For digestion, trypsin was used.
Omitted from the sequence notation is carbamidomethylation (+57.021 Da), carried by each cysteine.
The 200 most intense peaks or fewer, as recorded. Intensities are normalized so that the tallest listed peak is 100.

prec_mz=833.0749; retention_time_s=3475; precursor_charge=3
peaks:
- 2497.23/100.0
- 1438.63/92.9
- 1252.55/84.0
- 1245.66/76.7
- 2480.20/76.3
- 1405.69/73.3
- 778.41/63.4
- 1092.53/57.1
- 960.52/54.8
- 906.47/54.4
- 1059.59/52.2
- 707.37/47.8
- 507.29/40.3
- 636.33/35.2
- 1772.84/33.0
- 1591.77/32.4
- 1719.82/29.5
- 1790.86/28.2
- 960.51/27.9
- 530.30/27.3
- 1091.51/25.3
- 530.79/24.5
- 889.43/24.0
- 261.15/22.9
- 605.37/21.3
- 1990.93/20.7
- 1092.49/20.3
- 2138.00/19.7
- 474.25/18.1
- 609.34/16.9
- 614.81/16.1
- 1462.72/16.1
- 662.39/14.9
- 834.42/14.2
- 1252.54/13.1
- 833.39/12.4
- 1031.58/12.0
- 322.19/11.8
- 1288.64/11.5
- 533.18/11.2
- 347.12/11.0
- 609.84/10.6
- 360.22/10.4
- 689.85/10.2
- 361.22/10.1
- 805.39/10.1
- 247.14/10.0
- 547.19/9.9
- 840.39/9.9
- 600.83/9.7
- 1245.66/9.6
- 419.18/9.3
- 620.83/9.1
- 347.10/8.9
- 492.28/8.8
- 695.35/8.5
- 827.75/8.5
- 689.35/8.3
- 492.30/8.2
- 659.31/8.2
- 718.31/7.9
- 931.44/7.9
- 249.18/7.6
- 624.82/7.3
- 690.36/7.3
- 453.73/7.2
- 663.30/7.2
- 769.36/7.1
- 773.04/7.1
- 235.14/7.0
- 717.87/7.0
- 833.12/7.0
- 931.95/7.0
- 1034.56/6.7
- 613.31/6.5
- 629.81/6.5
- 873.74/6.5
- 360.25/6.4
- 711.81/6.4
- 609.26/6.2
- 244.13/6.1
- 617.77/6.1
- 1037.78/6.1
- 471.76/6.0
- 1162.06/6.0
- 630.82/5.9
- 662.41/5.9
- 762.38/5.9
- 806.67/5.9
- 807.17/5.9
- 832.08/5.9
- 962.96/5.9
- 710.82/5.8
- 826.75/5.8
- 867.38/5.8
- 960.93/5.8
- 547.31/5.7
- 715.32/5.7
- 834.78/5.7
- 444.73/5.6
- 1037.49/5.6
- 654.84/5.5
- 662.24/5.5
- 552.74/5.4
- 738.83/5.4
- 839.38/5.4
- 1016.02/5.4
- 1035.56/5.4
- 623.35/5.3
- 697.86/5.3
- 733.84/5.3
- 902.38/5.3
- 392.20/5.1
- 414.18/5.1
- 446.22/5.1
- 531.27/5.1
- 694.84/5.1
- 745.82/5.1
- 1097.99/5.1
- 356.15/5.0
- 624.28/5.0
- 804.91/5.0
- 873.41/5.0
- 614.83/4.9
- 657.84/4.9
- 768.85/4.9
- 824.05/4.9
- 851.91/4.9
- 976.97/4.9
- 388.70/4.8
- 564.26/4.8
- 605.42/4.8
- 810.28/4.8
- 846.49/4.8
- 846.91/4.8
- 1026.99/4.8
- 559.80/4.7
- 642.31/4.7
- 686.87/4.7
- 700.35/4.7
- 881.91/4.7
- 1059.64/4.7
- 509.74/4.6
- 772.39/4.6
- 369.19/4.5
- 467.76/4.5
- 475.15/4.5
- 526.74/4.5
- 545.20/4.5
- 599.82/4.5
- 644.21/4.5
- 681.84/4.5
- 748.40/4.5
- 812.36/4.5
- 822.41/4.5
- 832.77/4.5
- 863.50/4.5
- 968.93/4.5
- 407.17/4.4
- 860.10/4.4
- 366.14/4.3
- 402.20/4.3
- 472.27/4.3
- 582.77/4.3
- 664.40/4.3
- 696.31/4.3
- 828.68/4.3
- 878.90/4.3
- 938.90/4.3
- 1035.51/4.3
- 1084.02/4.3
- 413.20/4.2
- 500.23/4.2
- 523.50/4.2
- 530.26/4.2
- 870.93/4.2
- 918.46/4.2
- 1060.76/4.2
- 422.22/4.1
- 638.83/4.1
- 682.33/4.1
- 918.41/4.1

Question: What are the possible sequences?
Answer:
#1 AIVAHIGPSNVWCGEQAAEFVNK	99%

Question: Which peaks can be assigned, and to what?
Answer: y2-NH3 at 244.13, internal-FV at 247.14, y2 at 261.15, internal-AHI at 322.19, internal-WC at 347.12, y3 at 360.22, y8-H2O 2+ at 444.73, y8 2+ at 453.73, b10-H2O 2+ at 471.76, b5 at 492.30, y4 at 507.29, y9-NH3 2+ at 509.74, b11 2+ at 530.30, internal-WCGE at 533.18, b6 at 605.37, b12-NH3 2+ at 614.83, y11-H2O 2+ at 617.77, y5 at 636.33, b7 at 662.39, y6-H2O at 689.35, y6-H2O isotope at 690.36, b13-NH3 2+ at 694.84, b13-NH3 2+ isotope at 695.35, y6 at 707.37, y12-H2O 2+ at 710.82, y13 2+ at 769.36, y7 at 778.41, b9 at 846.49, b16-NH3 2+ at 851.91, y8-NH3 at 889.43, y8 at 906.47, y16 2+ at 918.41, b18 2+ at 931.44, b10 at 960.52, y9 at 1035.51, b11 at 1059.59, y10 at 1092.53, b12 at 1245.66, y11 at 1252.55, b13 at 1405.69, y12 at 1438.63, b14 at 1462.72, b15 at 1591.77, b16 at 1719.82, b17-H2O at 1772.84, b17 at 1790.86, b19 at 1990.93, b20 at 2138.00, prec at 2497.23

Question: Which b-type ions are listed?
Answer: b5, b6, b7, b9, b10, b11, b12, b13, b14, b15, b16, b17, b18, b19 and b20.

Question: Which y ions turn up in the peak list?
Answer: y2, y3, y4, y5, y6, y7, y8, y9, y10, y11, y12, y13 and y16.